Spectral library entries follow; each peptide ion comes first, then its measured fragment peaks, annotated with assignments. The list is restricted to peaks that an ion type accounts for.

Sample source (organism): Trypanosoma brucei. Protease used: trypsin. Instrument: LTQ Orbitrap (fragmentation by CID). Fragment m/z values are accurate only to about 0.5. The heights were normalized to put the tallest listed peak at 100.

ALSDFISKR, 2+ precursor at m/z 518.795
185.15 = 7% (b2) / 254.14 = 8% (b3-H2O) / 325.93 = 13% (y5++) / 369.18 = 4% (b4-H2O) / 387.29 = 4% (b4) / 390.24 = 21% (y3) /
391.26 = 4% (y3 iso1) / 417.95 = 17% (y7-H2O++) / 426.91 = 100% (y7++) / 483.29 = 22% (y8++) / 503.57 = 19% (y4) / 504.53 = 6% (y4 iso1) /
509.69 = 67% (parent-H2O++) / 534.40 = 3% (b5) / 629.39 = 4% (b6-H2O) / 650.52 = 34% (y5) / 651.52 = 13% (y5 iso1) / 765.57 = 18% (y6) /
766.61 = 10% (y6 iso1) / 852.51 = 63% (y7) / 853.44 = 19% (y7 iso1)
Confidence: 0.99

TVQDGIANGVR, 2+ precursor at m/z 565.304
173.05 = 3% (a2) / 175.16 = 4% (y1) / 331.23 = 9% (y3) / 445.36 = 16% (y4) / 446.33 = 4% (y4 iso1) / 456.42 = 30% (y9-H2O++) /
465.42 = 68% (y9++) / 498.34 = 9% (y5-H2O) / 501.35 = 12% (b5) / 516.30 = 38% (y5) / 517.41 = 10% (y5 iso1) / 556.05 = 100% (parent-H2O++) /
614.29 = 15% (b6) / 615.33 = 3% (b6 iso1) / 629.30 = 6% (y6) / 667.28 = 4% (b7-H2O) / 685.46 = 9% (b7) / 686.43 = 14% (y7) /
687.51 = 4% (y7 iso1) / 782.40 = 3% (b8-NH3) / 799.31 = 5% (b8) / 801.38 = 15% (y8) / 802.36 = 6% (y8 iso1) / 929.42 = 26% (y9) /
930.47 = 6% (y9 iso1) / 955.63 = 7% (b10)
Confidence: 0.99